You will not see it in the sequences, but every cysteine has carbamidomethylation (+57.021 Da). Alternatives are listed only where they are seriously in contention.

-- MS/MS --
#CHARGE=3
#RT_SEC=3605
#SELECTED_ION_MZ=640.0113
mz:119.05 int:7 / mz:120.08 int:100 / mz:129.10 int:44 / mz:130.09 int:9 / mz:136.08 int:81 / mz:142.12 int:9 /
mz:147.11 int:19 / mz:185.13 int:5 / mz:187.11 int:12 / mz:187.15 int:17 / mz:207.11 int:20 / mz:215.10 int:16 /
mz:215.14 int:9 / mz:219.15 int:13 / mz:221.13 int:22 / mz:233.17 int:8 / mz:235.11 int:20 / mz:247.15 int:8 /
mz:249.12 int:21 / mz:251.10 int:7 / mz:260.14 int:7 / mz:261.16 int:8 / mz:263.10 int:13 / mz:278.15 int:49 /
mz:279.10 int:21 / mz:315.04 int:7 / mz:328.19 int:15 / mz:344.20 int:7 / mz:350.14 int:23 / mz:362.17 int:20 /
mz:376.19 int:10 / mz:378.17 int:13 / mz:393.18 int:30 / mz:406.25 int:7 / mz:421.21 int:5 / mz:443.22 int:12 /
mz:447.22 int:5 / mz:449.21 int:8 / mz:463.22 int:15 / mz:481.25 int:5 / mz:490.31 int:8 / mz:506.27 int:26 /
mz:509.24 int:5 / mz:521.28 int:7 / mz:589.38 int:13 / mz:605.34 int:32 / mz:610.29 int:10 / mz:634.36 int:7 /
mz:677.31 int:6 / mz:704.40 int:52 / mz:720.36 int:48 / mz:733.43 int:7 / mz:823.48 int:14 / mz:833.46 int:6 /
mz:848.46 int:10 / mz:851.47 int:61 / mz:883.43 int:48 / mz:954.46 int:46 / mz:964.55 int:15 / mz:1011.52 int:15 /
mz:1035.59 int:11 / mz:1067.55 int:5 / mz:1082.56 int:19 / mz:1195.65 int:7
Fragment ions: 147.11 (y1 +K), 278.15 (y2 +M), 393.18 (y3 +D), 506.27 (y4 +L), 605.34 (y5 +V), 720.36 (y6 +D), 883.43 (y7 +Y), 954.46 (y8 +A), 1067.55 (y9 +L), 490.31 (b4), 589.38 (b5 +V), 704.40 (b6 +D), 851.47 (b7 +F), 964.55 (b8 +L), 1035.59 (b9 +A), 129.10 (y1-H2O), 130.09 (y1-NH3), 260.14 (y2-H2O), 833.46 (b7-H2O), 823.48 (a7), 185.13 (internal LA), 187.11 (internal VD-CO), 187.15 (internal IT-CO), 207.11 (internal AY-CO), 215.10 (internal VD), 215.14 (internal IT), 219.15 (internal FV-CO), 221.13 (internal TF-CO), 233.17 (internal FL-CO), 235.11 (internal AY), 247.15 (internal FV), 249.12 (internal TF), 251.10 (internal YD-CO), 261.16 (internal FL), 263.10 (internal DF), 279.10 (internal YD), 328.19 (internal DVL), 350.14 (internal AYD), 362.17 (internal FVD), 376.19 (internal DFL), 378.17 (internal YDV), 443.22 (internal DVLD), 449.21 (internal AYDV), 463.22 (internal TFVD), 509.24 (internal FVDF), 120.08 (imm(F)), 136.08 (imm(Y))
Top candidate: KITFVDFLAYDVLDMK (prob. 99%)
Mods: none; Molecular formula: C91H140N18O25S; Theoretical neutral mass: 1916.9958 Da; Precursor mass error: +8.5 ppm; Cleavages seen: 12 of 15; Source protein: Glutathione S-transferase Mu 5 (GSTM5, P46439); Species: Homo sapiens; Order not shown by the fragments: K1-F4

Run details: Taxonomy: Homo sapiens. Ions fragmented via HCD.